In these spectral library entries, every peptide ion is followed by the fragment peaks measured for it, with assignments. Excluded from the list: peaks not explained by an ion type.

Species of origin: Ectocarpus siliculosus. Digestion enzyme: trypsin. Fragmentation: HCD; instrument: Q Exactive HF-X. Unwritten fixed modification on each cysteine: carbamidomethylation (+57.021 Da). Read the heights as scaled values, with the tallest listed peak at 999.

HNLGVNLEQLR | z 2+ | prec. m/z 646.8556
<peaks>
mz:101.072; abundance:48; ann:imm(Q)
mz:102.056; abundance:48; ann:imm(E)
mz:110.072; abundance:999; ann:imm(H)
mz:175.119; abundance:303; ann:y1
mz:200.140; abundance:100; ann:internal NL-CO
mz:224.115; abundance:50; ann:a2
mz:228.134; abundance:83; ann:internal NL
mz:235.083; abundance:97; ann:b2-NH3
mz:252.109; abundance:688; ann:b2
mz:347.182; abundance:184; ann:b3-H2O
mz:365.194; abundance:116; ann:b3
mz:416.261; abundance:67; ann:y3
mz:521.284; abundance:43; ann:b5
mz:545.299; abundance:47; ann:y4
mz:637.853; abundance:98; ann:precursor-H2O^2+
mz:638.345; abundance:192; ann:precursor-NH3^2+
mz:772.433; abundance:146; ann:y6
mz:928.520; abundance:436; ann:y8
mz:1041.604; abundance:460; ann:y9
mz:1155.651; abundance:327; ann:y10
</peaks>
Posterior probability: 99%

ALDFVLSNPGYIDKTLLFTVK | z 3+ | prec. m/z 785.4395
<peaks>
mz:173.129; abundance:311; ann:internal LS-CO
mz:185.128; abundance:607; ann:b2
mz:185.166; abundance:80; ann:internal VL-CO
mz:201.123; abundance:163; ann:internal LS
mz:202.083; abundance:91; ann:internal SN
mz:213.159; abundance:105; ann:internal VL
mz:219.149; abundance:152; ann:internal FV-CO
mz:229.117; abundance:117; ann:internal LD
mz:235.108; abundance:363; ann:internal DF-CO
mz:246.180; abundance:124; ann:y2
mz:247.143; abundance:177; ann:internal FV
mz:263.102; abundance:406; ann:internal DF
mz:300.155; abundance:999; ann:b3
mz:318.146; abundance:116; ann:internal PGY
mz:347.229; abundance:188; ann:y3
mz:362.170; abundance:475; ann:internal DFV
mz:376.188; abundance:96; ann:internal LDF
mz:419.229; abundance:311; ann:a4
mz:447.221; abundance:213; ann:b4
mz:475.254; abundance:98; ann:internal LDFV
mz:494.298; abundance:174; ann:y4
mz:518.299; abundance:119; ann:a5
mz:546.286; abundance:136; ann:b5
mz:607.380; abundance:95; ann:y5
mz:699.399; abundance:79; ann:y12^2+
mz:738.920; abundance:68; ann:y13-H2O^2+
mz:747.932; abundance:989; ann:y13^2+
mz:796.437; abundance:106; ann:y14-NH3^2+
mz:804.948; abundance:247; ann:y14^2+
mz:805.455; abundance:268; ann:y14^2+ iso1
mz:821.508; abundance:100; ann:y7
mz:842.433; abundance:76; ann:b8-H2O
mz:848.470; abundance:496; ann:y15^2+
mz:896.007; abundance:80; ann:y16-H2O^2+
mz:896.497; abundance:88; ann:y16-NH3^2+
mz:905.010; abundance:720; ann:y16^2+
mz:949.617; abundance:124; ann:y8
mz:954.547; abundance:280; ann:y17^2+
mz:1028.079; abundance:104; ann:y18^2+
mz:1064.647; abundance:173; ann:y9
mz:1085.593; abundance:175; ann:y19^2+
mz:1177.723; abundance:296; ann:y10
mz:1340.780; abundance:77; ann:y11
mz:1397.799; abundance:110; ann:y12
mz:1494.857; abundance:434; ann:y13
</peaks>
Posterior probability: 99%

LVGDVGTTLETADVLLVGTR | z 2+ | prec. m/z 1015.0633
<peaks>
mz:175.119; abundance:151; ann:y1
mz:185.165; abundance:448; ann:a2
mz:213.160; abundance:358; ann:b2
mz:258.145; abundance:124; ann:internal VGT
mz:270.180; abundance:119; ann:b3
mz:272.124; abundance:318; ann:internal VGD
mz:333.189; abundance:559; ann:y3
mz:371.190; abundance:139; ann:internal VGDV
mz:385.209; abundance:584; ann:b4
mz:432.256; abundance:230; ann:y4
mz:456.282; abundance:237; ann:a5
mz:484.285; abundance:140; ann:b5
mz:545.337; abundance:230; ann:y5
mz:658.424; abundance:223; ann:y6
mz:725.379; abundance:135; ann:b8-H2O
mz:743.394; abundance:104; ann:b8
mz:757.490; abundance:198; ann:y7
mz:872.522; abundance:264; ann:y8
mz:943.556; abundance:345; ann:y9
mz:1044.601; abundance:690; ann:y10
mz:1173.647; abundance:779; ann:y11
mz:1286.732; abundance:637; ann:y12
mz:1387.782; abundance:603; ann:y13
mz:1488.821; abundance:267; ann:y14
mz:1527.832; abundance:95; ann:y15-H2O
mz:1528.817; abundance:159; ann:y15-NH3
mz:1545.849; abundance:999; ann:y15
mz:1644.899; abundance:160; ann:y16
mz:1816.959; abundance:100; ann:y18
</peaks>
Posterior probability: 99%

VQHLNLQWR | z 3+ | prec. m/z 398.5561
<peaks>
mz:84.045; abundance:148; ann:imm(Q-NH3)
mz:86.097; abundance:999; ann:imm(L/I)
mz:101.072; abundance:101; ann:imm(Q)
mz:110.072; abundance:250; ann:imm(H)
mz:158.093; abundance:127; ann:y1-NH3
mz:159.092; abundance:225; ann:imm(W)
mz:175.119; abundance:489; ann:y1
mz:296.664; abundance:91; ann:b5^2+
mz:361.198; abundance:665; ann:y2
mz:365.192; abundance:313; ann:b3
mz:472.231; abundance:235; ann:y3-NH3
mz:478.275; abundance:139; ann:b4
mz:483.767; abundance:128; ann:y7^2+
mz:489.256; abundance:473; ann:y3
mz:592.320; abundance:172; ann:b5
mz:602.341; abundance:158; ann:y4
mz:699.356; abundance:78; ann:y5-NH3
mz:716.385; abundance:198; ann:y5
mz:829.462; abundance:185; ann:y6
</peaks>
Posterior probability: 99%

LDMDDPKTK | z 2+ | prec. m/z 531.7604
<peaks>
mz:74.061; abundance:89; ann:imm(T)
mz:84.081; abundance:355; ann:imm(K-NH3)
mz:86.097; abundance:999; ann:imm(L/I)
mz:104.053; abundance:235; ann:imm(M)
mz:129.103; abundance:938; ann:y1-H2O
mz:130.087; abundance:167; ann:y1-NH3
mz:147.113; abundance:417; ann:y1
mz:201.123; abundance:325; ann:a2
mz:229.118; abundance:439; ann:b2
mz:248.162; abundance:100; ann:y2
mz:327.203; abundance:67; ann:internal PKT
mz:362.101; abundance:65; ann:internal DMD
mz:417.708; abundance:96; ann:y7^2+
mz:473.309; abundance:705; ann:y4
mz:475.214; abundance:78; ann:y8^2+
mz:588.341; abundance:114; ann:y5
mz:703.362; abundance:187; ann:y6
mz:834.405; abundance:226; ann:y7
mz:949.428; abundance:250; ann:y8
</peaks>
Posterior probability: 98%